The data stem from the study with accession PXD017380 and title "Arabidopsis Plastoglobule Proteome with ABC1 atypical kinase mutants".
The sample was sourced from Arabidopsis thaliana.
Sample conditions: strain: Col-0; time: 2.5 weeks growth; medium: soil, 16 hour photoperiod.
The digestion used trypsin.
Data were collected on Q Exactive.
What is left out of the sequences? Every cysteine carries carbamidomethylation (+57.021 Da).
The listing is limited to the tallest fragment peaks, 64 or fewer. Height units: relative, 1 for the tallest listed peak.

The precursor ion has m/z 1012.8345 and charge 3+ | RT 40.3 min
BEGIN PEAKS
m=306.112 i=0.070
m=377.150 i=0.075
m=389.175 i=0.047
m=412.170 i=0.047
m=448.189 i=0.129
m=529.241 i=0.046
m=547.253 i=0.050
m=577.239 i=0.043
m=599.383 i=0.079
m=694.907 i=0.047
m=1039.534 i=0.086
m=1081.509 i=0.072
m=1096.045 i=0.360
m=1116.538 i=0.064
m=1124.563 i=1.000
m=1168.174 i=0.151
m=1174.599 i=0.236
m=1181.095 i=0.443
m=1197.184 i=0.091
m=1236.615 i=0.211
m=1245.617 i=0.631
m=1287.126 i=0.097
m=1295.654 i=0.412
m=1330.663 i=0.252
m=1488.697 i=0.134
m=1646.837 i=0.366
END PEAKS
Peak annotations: 1124.56 -> y21^2+; 1245.62 -> y23^2+; 1181.10 -> y22^2+; 1646.84 -> y15; 1096.05 -> y20^2+; 1330.66 -> y25^2+; 1174.60 -> y11; 1236.62 -> y23-H2O^2+; 448.19 -> b5; 599.38 -> y5; 377.15 -> b4; 306.11 -> b3; 547.25 -> b6; 529.24 -> b6-H2O
Candidate: SSMAAVEIGGGPWFGTWKGDTSNTPELLK
Confidence in the match: strong, 90%
PTMs: none
Error: +3.9 ppm
Matched intensity: 75%
Cleavages seen: 10 of 28
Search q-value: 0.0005
Observed mass: 3035.482 Da
Order taken from the database: S1-M3, G10-F14, G15-K18, G19-T24, P25-K29